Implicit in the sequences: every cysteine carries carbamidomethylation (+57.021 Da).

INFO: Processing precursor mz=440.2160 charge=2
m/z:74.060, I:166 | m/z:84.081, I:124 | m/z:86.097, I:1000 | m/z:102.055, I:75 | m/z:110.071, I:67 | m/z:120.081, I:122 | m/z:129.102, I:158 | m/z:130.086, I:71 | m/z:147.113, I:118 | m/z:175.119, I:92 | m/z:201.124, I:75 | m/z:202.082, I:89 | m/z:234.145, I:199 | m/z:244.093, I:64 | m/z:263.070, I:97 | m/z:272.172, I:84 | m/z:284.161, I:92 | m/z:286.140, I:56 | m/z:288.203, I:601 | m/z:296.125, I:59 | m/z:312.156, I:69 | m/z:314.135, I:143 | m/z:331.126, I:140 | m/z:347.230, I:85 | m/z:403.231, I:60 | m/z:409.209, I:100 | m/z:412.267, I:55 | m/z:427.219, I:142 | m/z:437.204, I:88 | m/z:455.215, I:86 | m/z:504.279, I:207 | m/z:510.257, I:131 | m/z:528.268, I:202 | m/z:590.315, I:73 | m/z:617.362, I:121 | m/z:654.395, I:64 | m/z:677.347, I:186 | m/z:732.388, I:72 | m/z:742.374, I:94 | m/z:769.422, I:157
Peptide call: M[Oxidation]DITDIR
Confidence: 99%
Mods: oxidation on M1
Molecular formula: C35H62N10O14S
Precursor error: +0.8 ppm
Share of listed intensity explained: 44%
Neutral mass: 878.417 Da
Peak assignments:
m/z:74.060, I:166, label:imm. T | m/z:84.081, I:124, label:? | m/z:86.097, I:1000, label:imm. L/I | m/z:102.055, I:75, label:? | m/z:110.071, I:67, label:? | m/z:120.081, I:122, label:? | m/z:129.102, I:158, label:? | m/z:130.086, I:71, label:? | m/z:147.113, I:118, label:? | m/z:175.119, I:92, label:y1 | m/z:201.124, I:75, label:? | m/z:202.082, I:89, label:? | m/z:234.145, I:199, label:? | m/z:244.093, I:64, label:? | m/z:263.070, I:97, label:b2 | m/z:272.172, I:84, label:? | m/z:284.161, I:92, label:? | m/z:286.140, I:56, label:? | m/z:288.203, I:601, label:y2 | m/z:296.125, I:59, label:? | m/z:312.156, I:69, label:b3-CH4SO | m/z:314.135, I:143, label:? | m/z:331.126, I:140, label:? | m/z:347.230, I:85, label:? | m/z:403.231, I:60, label:y3 | m/z:409.209, I:100, label:? | m/z:412.267, I:55, label:? | m/z:427.219, I:142, label:? | m/z:437.204, I:88, label:? | m/z:455.215, I:86, label:? | m/z:504.279, I:207, label:y4 | m/z:510.257, I:131, label:? | m/z:528.268, I:202, label:? | m/z:590.315, I:73, label:? | m/z:617.362, I:121, label:y5 | m/z:654.395, I:64, label:? | m/z:677.347, I:186, label:? | m/z:732.388, I:72, label:y6 | m/z:742.374, I:94, label:? | m/z:769.422, I:157, label:?

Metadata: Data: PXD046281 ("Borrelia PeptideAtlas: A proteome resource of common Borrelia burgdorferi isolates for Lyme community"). The biological source of the sample is Borreliella burgdorferi. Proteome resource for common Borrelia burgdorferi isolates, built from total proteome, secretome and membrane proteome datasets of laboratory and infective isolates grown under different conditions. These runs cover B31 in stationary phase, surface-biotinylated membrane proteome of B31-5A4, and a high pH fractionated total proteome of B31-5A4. Sample conditions: run type: fraction series; strain: B31-5A4; extract: total proteome, high pH reversed-phase fractionation; fraction: fraction 11.